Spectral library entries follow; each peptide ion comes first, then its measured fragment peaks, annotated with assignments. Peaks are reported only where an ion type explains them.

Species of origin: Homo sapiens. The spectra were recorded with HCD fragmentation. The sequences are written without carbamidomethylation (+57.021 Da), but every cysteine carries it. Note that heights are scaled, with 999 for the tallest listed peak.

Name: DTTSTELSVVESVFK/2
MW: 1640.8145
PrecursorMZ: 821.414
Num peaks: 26
120.08 225 immonium F
129.10 68 y1-H2O+
130.09 52 y1-NH3+
147.11 130 y1+
189.09 348 a2+
199.07 283 b2-H2O+
217.08 321 b2+
294.18 300 y2+
300.12 701 b3-H2O+
316.15 50 internal-VES
318.13 128 b3+
387.15 290 b4-H2O+
393.25 76 y3+
431.22 63 internal-STEL
480.28 370 y4+
609.33 390 y5+
617.24 79 b6-H2O+
708.39 456 y6+
807.46 346 y7+
894.49 999 y8+
1007.58 675 y9+
1136.62 592 y10+
1237.66 463 y11+
1306.70 71 y12-H2O+
1324.70 514 y12+
1425.76 103 y13+
Probability correct: 99%

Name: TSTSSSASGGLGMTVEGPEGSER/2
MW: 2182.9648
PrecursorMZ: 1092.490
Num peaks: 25
171.08 42 b2-H2O+
175.12 204 y1+
189.09 69 b2+
228.13 36 internal-GGL
272.12 43 b3-H2O+
359.16 61 b4-H2O+
391.20 34 y3+
446.18 43 b5-H2O+
448.21 319 y4+
674.31 283 y6+
731.33 999 y7+
823.35 84 b10+
860.37 729 y8+
918.42 71 b11-H2O+
959.44 413 y9+
975.44 58 b12-H2O+
1060.48 650 y10+
1191.53 150 y11+
1248.55 936 y12+
1306.60 74 b15-H2O+
1361.63 145 y13+
1418.65 295 y14+
1475.68 372 y15+
1562.71 446 y16+
1633.75 205 y17+
Probability correct: 99%

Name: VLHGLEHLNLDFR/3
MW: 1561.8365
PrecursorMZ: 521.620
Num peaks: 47
110.07 485 immonium H
120.08 57 immonium F
143.12 33 internal-GL-CO
158.09 27 y1-NH3+
171.11 24 internal-GL
175.12 87 y1+
185.16 239 a2+
195.09 95 internal-HG
200.14 17 internal-LN-CO
213.16 55 b2+
223.15 26 internal-LH-CO
228.13 51 internal-LN
249.10 18 internal-EH-H2O
251.15 83 internal-LH
267.11 23 internal-EH
305.16 53 y2-NH3+
308.17 56 internal-LHG
322.19 999 y2+
332.21 34 b3-H2O+
350.22 98 b3+
393.72 84 b7++
407.24 15 b4+
419.20 17 y3-H2O+
420.19 16 y3-NH3+
437.21 248 y3+
450.26 18 b8++
450.90 268 y11+++
457.75 105 y7++
488.59 37 y12+++
488.93 39 y12+++ isotope
513.26 19 y8-H2O++
550.30 148 y4+
598.81 15 y10-NH3++
607.32 207 y10++
647.32 54 y5-NH3+
649.37 75 b6+
664.34 413 y5+
667.34 27 y11-NH3++
675.85 209 y11++
732.39 17 y12++
758.43 16 a7+
777.42 221 y6+
786.43 48 b7+
914.48 86 y7+
1043.53 44 y8+
1156.61 26 y9+
1213.63 53 y10+
Probability correct: 99%